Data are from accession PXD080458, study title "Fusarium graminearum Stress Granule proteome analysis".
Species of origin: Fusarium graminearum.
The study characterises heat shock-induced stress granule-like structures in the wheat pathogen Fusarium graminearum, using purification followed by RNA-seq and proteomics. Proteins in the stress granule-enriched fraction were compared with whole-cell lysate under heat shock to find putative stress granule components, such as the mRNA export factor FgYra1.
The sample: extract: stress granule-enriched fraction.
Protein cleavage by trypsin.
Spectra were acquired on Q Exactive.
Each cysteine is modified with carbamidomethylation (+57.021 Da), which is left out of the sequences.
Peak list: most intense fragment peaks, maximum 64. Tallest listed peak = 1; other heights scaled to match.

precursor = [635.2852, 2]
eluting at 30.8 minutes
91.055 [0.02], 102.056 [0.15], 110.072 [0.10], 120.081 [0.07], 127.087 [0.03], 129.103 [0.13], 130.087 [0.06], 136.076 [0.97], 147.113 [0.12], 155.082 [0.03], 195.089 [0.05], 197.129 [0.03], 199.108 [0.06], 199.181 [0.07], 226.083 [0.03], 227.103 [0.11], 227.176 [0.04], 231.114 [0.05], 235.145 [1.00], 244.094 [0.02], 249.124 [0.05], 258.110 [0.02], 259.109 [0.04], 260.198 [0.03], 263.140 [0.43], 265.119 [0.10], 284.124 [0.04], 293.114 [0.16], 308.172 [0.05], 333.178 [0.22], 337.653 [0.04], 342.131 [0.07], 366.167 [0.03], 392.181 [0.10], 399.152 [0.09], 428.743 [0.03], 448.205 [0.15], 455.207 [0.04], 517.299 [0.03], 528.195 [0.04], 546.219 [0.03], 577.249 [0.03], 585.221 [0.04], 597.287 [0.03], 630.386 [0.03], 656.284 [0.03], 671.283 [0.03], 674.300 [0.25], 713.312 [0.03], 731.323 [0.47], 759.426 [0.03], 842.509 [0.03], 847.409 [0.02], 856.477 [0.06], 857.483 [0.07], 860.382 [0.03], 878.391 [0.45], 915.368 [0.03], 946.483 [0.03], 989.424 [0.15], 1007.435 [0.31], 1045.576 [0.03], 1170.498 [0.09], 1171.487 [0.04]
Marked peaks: imm. E at 102.056 | imm. F at 120.081 | internal GP-28 at 127.087 | y1-18 at 129.103 | y1-17 at 130.087 | imm. Y at 136.076 | y1 at 147.113 | internal GP at 155.082 | internal PE-28 at 199.108 | internal PE at 227.103 | a2 at 235.145 | b2 at 263.140 | internal YE-28 at 265.119 | internal GPE at 284.124 | internal YE at 293.114 | y3 at 333.178 | y6^2+ at 337.653 | internal PED at 342.131 | y7^2+ at 366.167 | b3 at 392.181 | internal GPED at 399.152 | y4 at 448.205 | internal PEDGE at 528.195 | y5 at 577.249 | y6-18 at 656.284 | y6 at 674.300 | y7-18 at 713.312 | y7 at 731.323 | y8-18 at 860.382 | y8 at 878.391 | y9-18 at 989.424 | y9 at 1007.435 | y10 at 1170.498
Best candidate: VYEFGPEDGEK (near certain, 99%)
Modifications: none
Chemical formula: C57H80N12O21
Error: -0.2 ppm
Protein match: Uncharacterized protein (FUG_LOCUS477340, A0A4E9EJQ4)
Protein positions: 962-972
Protein's organism: Gibberella zeae